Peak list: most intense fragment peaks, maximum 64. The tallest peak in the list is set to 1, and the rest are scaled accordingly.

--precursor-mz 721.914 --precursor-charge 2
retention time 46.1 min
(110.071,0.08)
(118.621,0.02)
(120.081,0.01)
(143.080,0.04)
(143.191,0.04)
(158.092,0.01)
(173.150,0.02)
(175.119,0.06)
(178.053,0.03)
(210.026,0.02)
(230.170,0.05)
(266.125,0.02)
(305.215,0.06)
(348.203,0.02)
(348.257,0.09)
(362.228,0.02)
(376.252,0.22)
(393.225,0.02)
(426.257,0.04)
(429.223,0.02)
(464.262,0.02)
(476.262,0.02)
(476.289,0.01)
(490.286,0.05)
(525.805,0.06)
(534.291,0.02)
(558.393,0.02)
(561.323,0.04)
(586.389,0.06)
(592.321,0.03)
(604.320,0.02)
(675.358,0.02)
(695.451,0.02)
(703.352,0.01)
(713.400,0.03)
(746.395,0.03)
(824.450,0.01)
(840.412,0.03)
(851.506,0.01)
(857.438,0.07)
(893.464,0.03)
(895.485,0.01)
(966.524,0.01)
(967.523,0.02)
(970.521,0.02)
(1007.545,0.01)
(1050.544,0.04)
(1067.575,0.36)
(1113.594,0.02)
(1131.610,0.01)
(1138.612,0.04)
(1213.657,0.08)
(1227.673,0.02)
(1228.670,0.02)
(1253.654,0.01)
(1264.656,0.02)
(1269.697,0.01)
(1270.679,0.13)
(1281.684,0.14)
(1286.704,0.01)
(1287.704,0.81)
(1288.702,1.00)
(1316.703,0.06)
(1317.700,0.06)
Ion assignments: 175.119: y1, 393.225: y3, 464.262: y4, 592.321: y5, 857.438: y7, 429.223: y7^2, 970.521: y8, 1067.575: y9, 534.291: y9^2, 376.252: b1, 586.389: b3, 851.506: b5, 426.257: b5^2, 490.286: b6^2, 525.805: b7^2, 561.323: b8^2, 158.092: y1-NH3, 703.352: y6-NH3, 840.412: y7-NH3, 1050.544: y9-NH3, 348.257: a1, 558.393: a3, 713.400: precursor-NH3^2, 348.203: int. PLH, 476.262: int. PLHQ, 604.320: int. PLHQQ, 675.358: int. PLHQQA, 110.071: H immonium, 120.081: F immonium, 305.215: cleaved tag
Proposed peptide: (tmtpro)-APLHQQAAFR (very high)
Mods: a TMTpro tag on the N-terminus
Formula: C59[13C]7H104N18[15N]2O16
Share of listed intensity explained: 35%
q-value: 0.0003
Organism: Mus musculus
Neutral mass: 1441.813 Da

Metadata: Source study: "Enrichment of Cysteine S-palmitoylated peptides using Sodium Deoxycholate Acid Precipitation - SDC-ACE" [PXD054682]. The study's record names Acyrthosiphon pisum and Mus musculus. Sample conditions: material: tissue membrane protein fraction (pooled TMT mix of six tissues); tmt channels: kidney, heart, brain, liver, brown adipose tissue, white adipose tissue (2 replicates each), tissue mixture; extract: SDC-ACE enriched de-palmitoylated peptides; method: TMTpro labelling, high pH RP fractionation, Orbitrap Exploris 480, HCD; fraction: high pH fraction 05. The enzyme used for digestion was trypsin. Precursor fragmentation: HCD.